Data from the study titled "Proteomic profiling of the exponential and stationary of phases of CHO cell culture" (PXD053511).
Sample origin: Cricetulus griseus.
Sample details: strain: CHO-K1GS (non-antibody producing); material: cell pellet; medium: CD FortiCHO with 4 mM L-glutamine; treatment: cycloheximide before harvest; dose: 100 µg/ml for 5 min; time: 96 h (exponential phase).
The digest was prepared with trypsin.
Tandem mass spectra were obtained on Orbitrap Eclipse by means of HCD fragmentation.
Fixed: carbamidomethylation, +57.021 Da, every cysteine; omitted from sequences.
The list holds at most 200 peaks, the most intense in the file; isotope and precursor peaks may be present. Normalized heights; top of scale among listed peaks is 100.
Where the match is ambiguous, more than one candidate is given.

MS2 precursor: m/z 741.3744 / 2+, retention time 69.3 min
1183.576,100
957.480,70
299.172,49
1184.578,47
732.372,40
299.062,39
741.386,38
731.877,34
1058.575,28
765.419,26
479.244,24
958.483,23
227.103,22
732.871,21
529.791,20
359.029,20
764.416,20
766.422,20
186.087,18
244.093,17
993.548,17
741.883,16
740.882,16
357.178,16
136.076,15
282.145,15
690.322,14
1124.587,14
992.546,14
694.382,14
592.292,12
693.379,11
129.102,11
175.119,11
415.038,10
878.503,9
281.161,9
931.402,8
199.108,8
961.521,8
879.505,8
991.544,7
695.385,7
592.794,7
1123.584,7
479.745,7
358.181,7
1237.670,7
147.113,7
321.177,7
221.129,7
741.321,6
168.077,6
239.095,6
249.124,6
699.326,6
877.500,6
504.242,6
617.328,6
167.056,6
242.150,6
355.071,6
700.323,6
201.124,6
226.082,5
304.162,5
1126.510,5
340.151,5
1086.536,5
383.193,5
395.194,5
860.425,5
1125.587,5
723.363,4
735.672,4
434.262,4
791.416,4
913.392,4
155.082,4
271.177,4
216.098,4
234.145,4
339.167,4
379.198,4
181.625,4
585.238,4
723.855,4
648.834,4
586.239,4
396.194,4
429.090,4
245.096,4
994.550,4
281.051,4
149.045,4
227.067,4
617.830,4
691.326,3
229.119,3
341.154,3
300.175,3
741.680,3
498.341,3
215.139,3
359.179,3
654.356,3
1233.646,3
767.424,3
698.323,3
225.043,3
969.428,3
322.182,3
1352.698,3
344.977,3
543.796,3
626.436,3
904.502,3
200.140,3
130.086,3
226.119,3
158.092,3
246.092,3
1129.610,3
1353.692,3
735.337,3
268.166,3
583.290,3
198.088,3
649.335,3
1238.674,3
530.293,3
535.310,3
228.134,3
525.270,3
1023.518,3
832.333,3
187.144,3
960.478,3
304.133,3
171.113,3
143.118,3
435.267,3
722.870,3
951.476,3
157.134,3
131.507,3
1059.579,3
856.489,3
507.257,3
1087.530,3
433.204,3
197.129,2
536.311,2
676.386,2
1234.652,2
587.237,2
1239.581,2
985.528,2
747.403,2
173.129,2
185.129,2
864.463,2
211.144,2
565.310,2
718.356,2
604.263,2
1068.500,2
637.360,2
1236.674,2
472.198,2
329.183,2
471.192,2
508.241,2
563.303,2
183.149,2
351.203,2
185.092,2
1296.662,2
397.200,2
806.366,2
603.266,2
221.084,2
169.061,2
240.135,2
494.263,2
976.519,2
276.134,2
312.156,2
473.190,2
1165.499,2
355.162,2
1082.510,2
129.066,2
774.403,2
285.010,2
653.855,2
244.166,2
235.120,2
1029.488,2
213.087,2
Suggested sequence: QGLPEPGIWAEER
Estimated confidence: firm, 99%
Modified residues: none
Calculated mass: 1480.7310 Da
Matched intensity: 36%
Bonds covered: 9 of 12
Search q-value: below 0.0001
Precursor neutral mass: 1480.734 Da
Explained peaks: 158.092 is a2 | 168.077 is b2-H2O | 169.061 is b2-NH3 | 175.119 is y1 | 186.087 is b2 | 268.166 is internal GLP | 271.177 is a3 | 281.161 is b3-H2O | 282.145 is b3-NH3 | 299.172 is b3 | 300.175 is b3 13C | 304.162 is y2 | 379.198 is b4-NH3 | 433.204 is y3 | 479.244 is y8^2+ | 479.745 is y8^2+ 13C | 494.263 is internal PEPGI | 504.242 is y4 | 507.257 is b5-H2O | 508.241 is b5-NH3 | 525.270 is b5 | 583.290 is y10-H2O^2+ | 592.292 is y10^2+ | 592.794 is y10^2+ 13C | 648.834 is y11^2+ | 649.335 is y11^2+ 13C | 690.322 is y5 | 691.326 is y5 13C | 732.372 is parent-H2O^2+ | 732.871 is parent-H2O^2+ 13C | 860.425 is y7 | 957.480 is y8 | 958.483 is y8 13C | 1183.576 is y10 | 1184.578 is y10 13C | 1296.662 is y11
Further peaks fit a co-eluting peptide: QDLMNIAGTTLSSK (2+, m/z 739.88): 147.113 is y1 | 234.145 is y2 | 244.093 is b2 | 321.177 is y3 | 357.178 is b3 | 434.262 is y4 | 535.310 is y5 | 693.379 is y7 | 764.416 is y8 | 877.500 is y9 | 991.544 is y10